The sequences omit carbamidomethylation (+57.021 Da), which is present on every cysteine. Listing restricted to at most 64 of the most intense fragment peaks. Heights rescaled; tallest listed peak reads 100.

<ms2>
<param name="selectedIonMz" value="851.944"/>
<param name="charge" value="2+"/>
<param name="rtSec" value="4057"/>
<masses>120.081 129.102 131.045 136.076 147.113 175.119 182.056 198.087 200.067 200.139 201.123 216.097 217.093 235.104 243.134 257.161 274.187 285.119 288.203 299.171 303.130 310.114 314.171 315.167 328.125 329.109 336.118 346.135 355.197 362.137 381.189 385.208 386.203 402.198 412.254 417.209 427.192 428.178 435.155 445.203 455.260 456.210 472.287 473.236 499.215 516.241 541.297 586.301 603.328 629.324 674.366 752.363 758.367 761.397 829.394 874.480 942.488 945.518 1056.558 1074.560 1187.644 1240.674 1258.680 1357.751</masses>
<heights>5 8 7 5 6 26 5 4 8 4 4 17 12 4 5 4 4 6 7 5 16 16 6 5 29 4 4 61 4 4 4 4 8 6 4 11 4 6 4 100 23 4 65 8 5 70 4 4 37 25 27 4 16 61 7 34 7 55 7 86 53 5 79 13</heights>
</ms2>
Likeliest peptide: (carb)-SSQVAIEALSAMPTVR
Estimated confidence: very high
Not ruled out: -
Modifications: carbamylation on the N-terminus | Molecular formula: C71H123N21O25S | Monoisotopic mass: 1701.8720 Da | Explained intensity: 87% | Protein match: Antigen peptide transporter 1 (TAP1, Q03518) | Protein positions: 363-378 | Observed mass: 1701.873 Da
Peak annotations:
445.203,b4
1074.560,y10
1258.680,y12
516.241,b5
472.287,y4
761.397,y7
346.135,b3
945.518,y9
1187.644,y11
603.328,y5
874.480,y8
328.125,b3-H2O
674.366,y6
175.119,y1
629.324,b6
455.260,y4-NH3
216.097,internal SQ
758.367,b7
1357.751,y13
417.209,a4
200.067,b2-H2O
386.203,internal SQVA
942.488,b9
131.045,b1
1056.558,y10-H2O
314.171,internal AIE
428.178,b4-NH3
315.167,internal SQV
243.134,internal IE
1240.674,y12-H2O
499.215,b5-NH3
299.171,internal QVA
274.187,y2
385.208,internal AIEA
427.192,b4-H2O
198.087,internal SQ-H2O
201.123,internal LS
329.109,b3-NH3
257.161,y2-NH3
586.301,y5-NH3
412.254,internal QVAI

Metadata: The origin of the sample is Homo sapiens. The sample: clinical group: histologically normal; time: adult; material: CD4+ T cells; extract: basic reversed-phase peptide fractionation; method: basic reversed-phase fractionation, LTQ Orbitrap Elite; fraction: 19. enzyme=trypsin. Fragmentation used: HCD.